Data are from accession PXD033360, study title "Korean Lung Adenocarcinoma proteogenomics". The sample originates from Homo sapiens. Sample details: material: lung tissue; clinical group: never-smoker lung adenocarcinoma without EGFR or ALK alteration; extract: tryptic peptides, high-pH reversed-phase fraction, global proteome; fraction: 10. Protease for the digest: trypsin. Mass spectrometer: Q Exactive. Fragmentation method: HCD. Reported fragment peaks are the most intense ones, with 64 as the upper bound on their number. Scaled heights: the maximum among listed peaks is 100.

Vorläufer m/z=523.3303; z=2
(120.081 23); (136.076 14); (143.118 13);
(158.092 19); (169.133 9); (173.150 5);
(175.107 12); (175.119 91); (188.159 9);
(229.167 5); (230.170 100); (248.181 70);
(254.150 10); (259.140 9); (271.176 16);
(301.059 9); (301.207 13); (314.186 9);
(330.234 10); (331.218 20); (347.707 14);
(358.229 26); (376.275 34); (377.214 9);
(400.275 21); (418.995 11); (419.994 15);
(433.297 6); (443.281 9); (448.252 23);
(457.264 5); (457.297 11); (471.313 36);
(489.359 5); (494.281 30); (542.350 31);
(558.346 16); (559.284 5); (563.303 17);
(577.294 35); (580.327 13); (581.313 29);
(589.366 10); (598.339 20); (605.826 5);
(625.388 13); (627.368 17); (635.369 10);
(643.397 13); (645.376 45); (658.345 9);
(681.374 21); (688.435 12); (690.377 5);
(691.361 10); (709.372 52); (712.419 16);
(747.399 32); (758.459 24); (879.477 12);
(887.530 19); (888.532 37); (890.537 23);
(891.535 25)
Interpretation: (+229.16)-QVTSLLR
Confidence in the match: 0.99
Calculated mass: 1044.6494 Da | Mass error: -3.2 ppm | Backbone bonds with an ion: 6 of 6 | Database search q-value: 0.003 | Protein match: E3 ubiquitin-protein ligase MYCBP2 (MYCBP2, O75592) | Species: Homo sapiens | Precursor neutral mass: 1044.646 Da
Identified fragments:
175.119: y1
589.366: y5
688.435: y6
358.229: b1
457.297: b2
558.346: b3
645.376: b4
758.459: b5
158.092: y1-NH3
271.176: y2-NH3
627.368: b4-H2O
330.234: a1
230.170: tag ion
Another precursor seems to contribute: (+229.16)-TYSQIGIEATTR, 3+, precursor 523.62. Ions: y3 377.214, y4 448.252, b2 494.281, y5 577.294, b3 581.313, y6 690.377, b4 709.372, y7 747.399, b6 879.477